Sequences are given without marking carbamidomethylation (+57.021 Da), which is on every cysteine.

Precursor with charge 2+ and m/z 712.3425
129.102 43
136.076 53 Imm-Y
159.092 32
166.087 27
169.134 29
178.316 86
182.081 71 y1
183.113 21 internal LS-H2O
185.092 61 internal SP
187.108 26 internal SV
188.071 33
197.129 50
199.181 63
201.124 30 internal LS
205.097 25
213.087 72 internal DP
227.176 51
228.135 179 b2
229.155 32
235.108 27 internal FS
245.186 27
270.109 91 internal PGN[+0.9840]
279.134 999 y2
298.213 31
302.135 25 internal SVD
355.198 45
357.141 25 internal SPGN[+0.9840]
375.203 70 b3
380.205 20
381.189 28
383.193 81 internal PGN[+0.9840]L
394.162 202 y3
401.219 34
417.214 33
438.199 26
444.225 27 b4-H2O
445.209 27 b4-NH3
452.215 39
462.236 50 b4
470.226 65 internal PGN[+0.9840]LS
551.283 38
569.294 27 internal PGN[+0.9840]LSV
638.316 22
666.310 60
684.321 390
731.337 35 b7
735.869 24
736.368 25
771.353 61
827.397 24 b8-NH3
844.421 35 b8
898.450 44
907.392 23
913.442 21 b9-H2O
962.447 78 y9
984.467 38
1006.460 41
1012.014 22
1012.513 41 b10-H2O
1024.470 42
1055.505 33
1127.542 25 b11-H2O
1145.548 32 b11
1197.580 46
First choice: LNFSPGN[+0.9840]LSVDPY
Confidence: 90%
Modifications: deamidation on N7
Molecular formula: C65H94N14O22
Theoretical neutral mass: 1422.6667 Da
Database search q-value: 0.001
From protein: Lipopolysaccharide-binding protein (LBP, P18428)
Protein positions: 349-361
Organism: Homo sapiens
Stretches of unproven order: L1-N2, P5-N7, S9-V10

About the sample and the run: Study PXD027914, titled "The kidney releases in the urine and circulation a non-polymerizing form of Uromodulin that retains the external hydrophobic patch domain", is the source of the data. Taxonomy: Homo sapiens. Proteins were proteolysed with chymotrypsin. Acquired with HCD fragmentation.